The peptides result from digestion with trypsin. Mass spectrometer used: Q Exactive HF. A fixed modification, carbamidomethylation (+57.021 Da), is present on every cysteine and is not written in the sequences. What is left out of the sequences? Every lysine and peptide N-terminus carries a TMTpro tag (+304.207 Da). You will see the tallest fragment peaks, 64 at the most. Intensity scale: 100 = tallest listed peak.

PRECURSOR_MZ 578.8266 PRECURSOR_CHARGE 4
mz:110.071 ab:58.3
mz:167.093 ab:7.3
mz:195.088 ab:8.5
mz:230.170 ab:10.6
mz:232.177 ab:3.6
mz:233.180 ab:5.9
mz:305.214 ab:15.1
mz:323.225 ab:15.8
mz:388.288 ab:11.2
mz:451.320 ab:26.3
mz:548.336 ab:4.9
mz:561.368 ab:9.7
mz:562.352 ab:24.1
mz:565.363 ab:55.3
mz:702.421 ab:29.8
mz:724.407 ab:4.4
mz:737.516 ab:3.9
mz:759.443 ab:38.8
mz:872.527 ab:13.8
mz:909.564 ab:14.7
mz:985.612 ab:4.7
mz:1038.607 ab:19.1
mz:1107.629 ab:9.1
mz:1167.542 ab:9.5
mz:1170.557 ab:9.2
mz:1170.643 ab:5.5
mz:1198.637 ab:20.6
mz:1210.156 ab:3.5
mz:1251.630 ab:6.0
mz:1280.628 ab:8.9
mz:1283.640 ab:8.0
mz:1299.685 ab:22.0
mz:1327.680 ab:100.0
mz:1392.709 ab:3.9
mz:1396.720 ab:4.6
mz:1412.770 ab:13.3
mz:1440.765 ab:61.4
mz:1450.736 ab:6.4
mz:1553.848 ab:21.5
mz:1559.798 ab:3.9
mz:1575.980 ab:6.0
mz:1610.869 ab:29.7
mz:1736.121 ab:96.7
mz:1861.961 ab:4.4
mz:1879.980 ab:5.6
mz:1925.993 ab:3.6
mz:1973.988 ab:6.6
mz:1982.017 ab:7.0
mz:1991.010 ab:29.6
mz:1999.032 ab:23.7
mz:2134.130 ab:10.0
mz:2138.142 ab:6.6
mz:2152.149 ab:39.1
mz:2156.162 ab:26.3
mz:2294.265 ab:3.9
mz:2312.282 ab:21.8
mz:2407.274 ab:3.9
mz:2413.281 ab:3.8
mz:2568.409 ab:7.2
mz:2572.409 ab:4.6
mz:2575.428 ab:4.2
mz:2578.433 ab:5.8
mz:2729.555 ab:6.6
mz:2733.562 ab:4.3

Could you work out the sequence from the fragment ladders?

From precursor m/z 578.8266 and charge 4+, the neutral mass comes to 2311.277 Da.

y series, read from the C-terminus, beginning at water plus a proton (19.018):
y1 451.320: +432.302 = K(+304.21)
y2 565.363: +114.043 = N
y3 702.421: +137.058 = H
y4 759.443: +57.022 = G
y5 872.527: +113.084 = L/I
y6 985.612: +113.085 = L/I
From the final y ion to the whole peptide (MH+): 1326.67 = a gap that this step does not resolve

b ions, from the N-terminus, starting at a proton (1.007):
b1 737.516: +736.509 = K(+304.21) with the terminal +304.21
b3 909.564: +172.048 = possibly D + G
b4 1038.607: +129.043 = E
b5 1198.637: +160.030 = C(+57.02)
b6 1327.680: +129.043 = E
b7 1440.765: +113.085 = L/I
b8 1553.848: +113.083 = L/I
b9 1610.869: +57.021 = G
b11 1861.961: +251.092 = possibly H + N
From the end of the b ladder to the whole peptide (MH+, less water): 432.31 = K(+304.21)

Partial sequence: K{172.048}ECELLGHNK. Any L could be I.

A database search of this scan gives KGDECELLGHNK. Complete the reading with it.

172.048 Da is GD, whose residues add up to 172.048.
Total: 2311.278 Da calculated, 2311.277 Da from the precursor.

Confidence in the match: near certain, 99%
Fragment assignments:
- 1327.680: b6
- 1440.765: b7
- 110.071: imm. H
- 565.363: y2
- 759.443: y4
- 702.421: y3
- 1610.869: b9
- 451.320: y1
- 1299.685: a6
- 2312.282: precursor
- 1553.848: b8
- 1198.637: b5
- 1038.607: b4
- 305.214: cleaved tag
- 909.564: b3
- 872.527: y5
- 1412.770: a7
- 195.088: internal GH
- 167.093: internal GH-CO
- 1170.643: a5
- 548.336: y2-NH3
- 985.612: y6
- 1861.961: b11
- 737.516: b1